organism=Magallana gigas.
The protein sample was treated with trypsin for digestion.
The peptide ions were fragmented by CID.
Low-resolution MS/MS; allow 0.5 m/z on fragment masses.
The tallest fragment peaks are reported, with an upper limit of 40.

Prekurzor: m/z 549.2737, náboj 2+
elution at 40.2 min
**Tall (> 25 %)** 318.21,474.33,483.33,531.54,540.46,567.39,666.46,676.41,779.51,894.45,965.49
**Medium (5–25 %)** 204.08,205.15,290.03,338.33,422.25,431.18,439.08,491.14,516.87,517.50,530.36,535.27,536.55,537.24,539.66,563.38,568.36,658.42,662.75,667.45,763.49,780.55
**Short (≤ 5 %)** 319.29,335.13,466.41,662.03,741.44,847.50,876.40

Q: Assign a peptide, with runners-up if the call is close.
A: HLGPGTLSMAN [99%]

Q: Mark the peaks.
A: y2 (204.08) | y3 (335.13) | y4 (422.25) | y5 (535.27) | y9 (847.50) | b6 (563.38) | b7 (676.41) | b8 (763.49) | b9 (894.45) | b10 (965.49) | b10^2 (483.33) | b3-H2O (290.03) | b7-H2O (658.42) | b9-H2O (876.40) | parent-H2O^2 (540.46)